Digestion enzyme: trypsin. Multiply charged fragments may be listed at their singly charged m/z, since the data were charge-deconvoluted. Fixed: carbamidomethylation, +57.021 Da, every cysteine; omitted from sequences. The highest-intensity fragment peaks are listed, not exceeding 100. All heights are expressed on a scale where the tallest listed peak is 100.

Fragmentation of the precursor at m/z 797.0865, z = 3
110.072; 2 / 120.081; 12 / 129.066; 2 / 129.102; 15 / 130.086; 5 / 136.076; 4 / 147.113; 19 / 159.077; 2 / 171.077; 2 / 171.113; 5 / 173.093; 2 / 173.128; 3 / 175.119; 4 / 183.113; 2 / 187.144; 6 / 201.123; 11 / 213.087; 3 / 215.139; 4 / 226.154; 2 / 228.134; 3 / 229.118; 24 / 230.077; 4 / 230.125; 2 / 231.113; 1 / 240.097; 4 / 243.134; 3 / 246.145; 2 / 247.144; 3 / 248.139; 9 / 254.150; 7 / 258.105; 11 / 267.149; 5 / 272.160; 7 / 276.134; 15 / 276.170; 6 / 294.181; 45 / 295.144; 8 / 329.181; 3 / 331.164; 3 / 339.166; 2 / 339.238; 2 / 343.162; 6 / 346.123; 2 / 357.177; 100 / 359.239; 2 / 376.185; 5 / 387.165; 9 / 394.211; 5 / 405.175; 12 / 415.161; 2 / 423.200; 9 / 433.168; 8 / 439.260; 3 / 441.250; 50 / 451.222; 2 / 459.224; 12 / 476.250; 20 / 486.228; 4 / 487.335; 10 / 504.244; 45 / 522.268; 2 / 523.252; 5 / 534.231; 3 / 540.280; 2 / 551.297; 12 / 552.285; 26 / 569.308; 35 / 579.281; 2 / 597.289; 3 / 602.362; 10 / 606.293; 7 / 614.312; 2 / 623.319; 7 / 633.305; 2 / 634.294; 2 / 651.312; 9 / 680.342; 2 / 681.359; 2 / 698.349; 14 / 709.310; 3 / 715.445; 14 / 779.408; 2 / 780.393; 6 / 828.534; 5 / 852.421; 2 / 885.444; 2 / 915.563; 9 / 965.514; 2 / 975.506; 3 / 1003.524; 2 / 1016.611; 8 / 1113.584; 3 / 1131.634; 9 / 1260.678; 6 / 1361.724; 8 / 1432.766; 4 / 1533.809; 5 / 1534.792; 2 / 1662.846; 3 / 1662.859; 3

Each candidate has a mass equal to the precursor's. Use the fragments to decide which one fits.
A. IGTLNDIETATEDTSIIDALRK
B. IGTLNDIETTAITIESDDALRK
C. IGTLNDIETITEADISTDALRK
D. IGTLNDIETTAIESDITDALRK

Candidate A.

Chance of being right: 99%
Ions assigned: 129.102 (y_1-H2O) | 130.086 (y_1-NH3) | 147.113 (y_1) | 171.113 (b_2) | 254.150 (b_3-H2O) | 272.160 (b_3) | 487.335 (y_4) | 597.289 (b_6-NH3) | 602.362 (y_5) | 614.312 (b_6) | 715.445 (y_6) | 828.534 (y_7) | 915.563 (y_8) | 1016.611 (y_9) | 1131.634 (y_10) | 1260.678 (y_11) | 1361.724 (y_12) | 1432.766 (y_13) | 1533.809 (y_14) | 1662.859 (y_15)